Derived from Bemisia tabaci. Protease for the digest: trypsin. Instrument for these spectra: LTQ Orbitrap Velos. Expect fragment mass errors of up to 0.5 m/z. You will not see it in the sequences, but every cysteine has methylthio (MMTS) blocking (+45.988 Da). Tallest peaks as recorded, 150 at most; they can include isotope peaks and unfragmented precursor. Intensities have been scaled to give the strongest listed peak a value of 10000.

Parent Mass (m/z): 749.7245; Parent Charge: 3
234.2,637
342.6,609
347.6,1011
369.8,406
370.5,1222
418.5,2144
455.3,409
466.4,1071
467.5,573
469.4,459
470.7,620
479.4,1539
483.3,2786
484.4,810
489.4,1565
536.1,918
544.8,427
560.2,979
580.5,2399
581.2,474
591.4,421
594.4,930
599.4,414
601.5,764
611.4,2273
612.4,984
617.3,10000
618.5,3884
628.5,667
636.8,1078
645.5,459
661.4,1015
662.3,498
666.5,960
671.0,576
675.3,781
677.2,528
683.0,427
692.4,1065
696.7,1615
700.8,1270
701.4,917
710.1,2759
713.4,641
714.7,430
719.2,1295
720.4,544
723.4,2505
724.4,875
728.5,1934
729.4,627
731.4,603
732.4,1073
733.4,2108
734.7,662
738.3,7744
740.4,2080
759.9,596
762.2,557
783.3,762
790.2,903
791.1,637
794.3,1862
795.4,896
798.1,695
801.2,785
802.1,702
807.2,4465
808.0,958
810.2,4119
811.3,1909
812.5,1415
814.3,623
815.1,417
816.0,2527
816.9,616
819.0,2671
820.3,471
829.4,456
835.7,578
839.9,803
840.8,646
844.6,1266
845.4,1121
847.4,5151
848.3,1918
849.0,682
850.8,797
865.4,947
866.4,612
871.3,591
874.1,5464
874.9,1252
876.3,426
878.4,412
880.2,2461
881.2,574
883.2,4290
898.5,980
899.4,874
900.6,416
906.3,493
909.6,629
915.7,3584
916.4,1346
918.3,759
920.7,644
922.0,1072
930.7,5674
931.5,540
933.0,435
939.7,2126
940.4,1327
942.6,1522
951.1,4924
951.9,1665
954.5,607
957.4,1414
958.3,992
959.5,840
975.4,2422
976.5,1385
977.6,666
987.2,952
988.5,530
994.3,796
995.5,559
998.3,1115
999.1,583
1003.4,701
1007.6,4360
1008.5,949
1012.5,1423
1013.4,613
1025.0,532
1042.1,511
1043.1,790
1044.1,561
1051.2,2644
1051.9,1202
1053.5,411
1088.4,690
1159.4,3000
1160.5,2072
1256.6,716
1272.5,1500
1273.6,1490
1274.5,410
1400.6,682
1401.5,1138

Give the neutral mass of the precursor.
That works out to 2246.152 Da: (m/z − 1.00728) × 3.

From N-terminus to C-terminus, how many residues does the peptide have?
22 residues.

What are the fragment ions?
ion	m/z
y2+	234.2
y5+	489.4
y6+	560.2
y7+	617.3
y9+	847.4
y10+	975.4
y11++	544.8
y13++	675.3
y14++	719.2
y16++	819.0
y17++	883.2
y18++	939.7
b5+	483.3
b6+	611.4
b7+	740.4
b9+	898.5
b10+	1012.5
b11+	1159.4
b11++	580.5
b12+	1272.5
b12++	636.8
b13+	1400.6
b13++	700.8
b15++	816.0
b16++	844.6
b17++	880.2
b18++	915.7
b19++	951.1
b20++	1007.6
b21++	1051.2
y7-H2O+	599.4
y9-H2O+	829.4
y10-H2O+	957.4
y17-H2O++	874.1
y18-H2O++	930.7
b7-NH3+	723.4
b8-NH3+	794.3
b15-H2O++	807.2
b5+ isotope	484.4
b6+ isotope	612.4
b7-NH3+ isotope	724.4
b8-NH3+ isotope	795.4
y9+ isotope	848.3
y10-H2O+ isotope	958.3
y10+ isotope	976.5
b10+ isotope	1013.4
b11+ isotope	1160.5
b12+ isotope	1273.6

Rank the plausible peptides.
AANILQEASNFLQTEGAAALSK
Est. probability: 0.99
Competing matches: none close